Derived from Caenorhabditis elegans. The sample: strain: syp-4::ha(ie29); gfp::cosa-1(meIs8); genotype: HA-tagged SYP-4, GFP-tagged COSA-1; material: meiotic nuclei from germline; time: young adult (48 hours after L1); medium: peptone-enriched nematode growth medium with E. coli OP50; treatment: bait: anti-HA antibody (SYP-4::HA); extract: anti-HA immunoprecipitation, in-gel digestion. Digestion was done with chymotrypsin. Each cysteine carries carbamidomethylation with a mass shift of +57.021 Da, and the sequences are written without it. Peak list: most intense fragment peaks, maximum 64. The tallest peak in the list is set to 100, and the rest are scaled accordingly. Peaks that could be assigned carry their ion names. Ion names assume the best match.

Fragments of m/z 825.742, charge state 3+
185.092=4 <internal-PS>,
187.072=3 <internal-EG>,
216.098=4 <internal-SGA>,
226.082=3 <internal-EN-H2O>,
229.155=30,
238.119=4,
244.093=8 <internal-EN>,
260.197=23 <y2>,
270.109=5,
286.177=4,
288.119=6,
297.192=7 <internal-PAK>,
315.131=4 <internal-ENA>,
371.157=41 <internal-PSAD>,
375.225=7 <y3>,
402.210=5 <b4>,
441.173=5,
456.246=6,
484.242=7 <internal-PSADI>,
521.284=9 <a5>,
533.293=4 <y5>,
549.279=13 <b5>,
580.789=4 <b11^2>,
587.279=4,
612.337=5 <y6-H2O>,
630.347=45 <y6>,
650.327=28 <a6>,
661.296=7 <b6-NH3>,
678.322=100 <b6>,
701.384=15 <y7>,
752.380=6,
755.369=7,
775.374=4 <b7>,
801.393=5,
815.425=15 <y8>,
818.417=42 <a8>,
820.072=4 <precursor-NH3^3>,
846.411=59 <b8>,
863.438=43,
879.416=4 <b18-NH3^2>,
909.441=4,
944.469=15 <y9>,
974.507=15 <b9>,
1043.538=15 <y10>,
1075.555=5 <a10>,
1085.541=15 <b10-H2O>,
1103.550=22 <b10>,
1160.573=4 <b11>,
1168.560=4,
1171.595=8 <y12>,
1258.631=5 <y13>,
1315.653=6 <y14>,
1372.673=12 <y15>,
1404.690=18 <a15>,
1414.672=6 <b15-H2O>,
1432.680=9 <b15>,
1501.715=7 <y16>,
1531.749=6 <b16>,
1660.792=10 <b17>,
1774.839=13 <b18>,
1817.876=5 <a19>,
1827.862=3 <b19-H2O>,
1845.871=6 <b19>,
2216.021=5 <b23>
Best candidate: RGTSFEPAKEGGSGAVENAPSADIK
Reliability: firm
Also possible: none found
Monoisotopic mass: 2474.2037 Da
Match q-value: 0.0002
Species: Caenorhabditis elegans
Measured neutral mass: 2474.204 Da
Cleavage: one end was not made by the enzyme